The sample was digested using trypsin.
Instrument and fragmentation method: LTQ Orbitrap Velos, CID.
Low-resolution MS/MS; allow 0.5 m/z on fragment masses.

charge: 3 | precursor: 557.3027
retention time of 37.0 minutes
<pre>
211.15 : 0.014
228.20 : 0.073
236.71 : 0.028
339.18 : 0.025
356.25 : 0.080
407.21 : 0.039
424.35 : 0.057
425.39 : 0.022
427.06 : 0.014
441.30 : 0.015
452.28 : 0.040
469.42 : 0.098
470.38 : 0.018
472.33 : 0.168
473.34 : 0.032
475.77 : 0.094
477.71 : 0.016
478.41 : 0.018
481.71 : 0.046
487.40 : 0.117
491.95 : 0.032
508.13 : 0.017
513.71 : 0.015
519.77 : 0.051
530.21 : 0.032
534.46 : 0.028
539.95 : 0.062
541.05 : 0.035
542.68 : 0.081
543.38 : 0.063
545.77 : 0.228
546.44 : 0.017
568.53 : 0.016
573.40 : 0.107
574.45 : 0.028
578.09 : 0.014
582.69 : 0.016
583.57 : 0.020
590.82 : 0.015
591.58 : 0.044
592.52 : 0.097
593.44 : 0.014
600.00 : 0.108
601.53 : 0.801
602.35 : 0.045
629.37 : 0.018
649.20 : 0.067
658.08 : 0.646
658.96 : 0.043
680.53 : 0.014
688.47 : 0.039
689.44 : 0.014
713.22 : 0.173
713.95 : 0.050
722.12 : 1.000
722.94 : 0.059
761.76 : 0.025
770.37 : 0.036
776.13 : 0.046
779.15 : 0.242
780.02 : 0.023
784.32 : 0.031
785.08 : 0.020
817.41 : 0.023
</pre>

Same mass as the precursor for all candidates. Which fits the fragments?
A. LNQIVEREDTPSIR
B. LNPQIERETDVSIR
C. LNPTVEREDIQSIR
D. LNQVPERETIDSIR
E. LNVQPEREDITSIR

A, which is LNQIVEREDTPSIR. The matched b and y ions number 17 for A, 4 for B, 5 for C, 7 for D and 4 for E.

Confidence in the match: 99%
Peaks accounted for:
- 472.33: y4+
- 236.71: y4++
- 573.40: y5+ +T
- 688.47: y6+ +D
- 817.41: y7+ +E
- 487.40: y8++ +R
- 601.53: y10++ +VE
- 658.08: y11++ +I
- 722.12: y12++ +Q
- 779.15: y13++ +N
- 228.20: b2+ +LN
- 356.25: b3+ +Q
- 469.42: b4+ +I
- 491.95: b8++
- 600.00: b10++ +DT
- 592.52: y10-H2O++
- 339.18: b3-NH3+
- 452.28: b4-NH3+
- 470.38: b4+ M+1
- 473.34: y4+ M+1
- 574.45: y5+ M+1
- 689.44: y6+ M+1